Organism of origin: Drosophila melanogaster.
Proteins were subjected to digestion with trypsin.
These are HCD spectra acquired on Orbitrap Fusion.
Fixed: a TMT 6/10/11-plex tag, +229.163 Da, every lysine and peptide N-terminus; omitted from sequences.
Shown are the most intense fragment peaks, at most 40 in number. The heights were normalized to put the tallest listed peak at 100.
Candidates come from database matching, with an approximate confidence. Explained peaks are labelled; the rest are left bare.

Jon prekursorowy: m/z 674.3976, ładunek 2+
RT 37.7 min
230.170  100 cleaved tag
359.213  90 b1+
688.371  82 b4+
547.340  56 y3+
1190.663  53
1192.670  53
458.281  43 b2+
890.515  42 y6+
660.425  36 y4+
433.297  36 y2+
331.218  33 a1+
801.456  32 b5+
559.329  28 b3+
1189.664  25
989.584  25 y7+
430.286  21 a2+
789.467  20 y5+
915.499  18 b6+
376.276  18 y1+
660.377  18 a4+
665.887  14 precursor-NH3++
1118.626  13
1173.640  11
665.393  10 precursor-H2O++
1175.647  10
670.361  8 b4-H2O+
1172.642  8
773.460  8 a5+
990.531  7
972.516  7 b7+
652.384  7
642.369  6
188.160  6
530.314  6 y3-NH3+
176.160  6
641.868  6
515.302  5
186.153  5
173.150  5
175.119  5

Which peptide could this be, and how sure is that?
EVTEINGK
How sure: high, 99%

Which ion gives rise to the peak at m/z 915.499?
m/z 915.499 is assigned as b6+, that is, the first 6 residues (EVTEIN), charge 1+.

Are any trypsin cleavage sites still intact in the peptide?
Missed cleavages: none.

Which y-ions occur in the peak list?
y1, y2, y3, y4, y5, y6 and y7.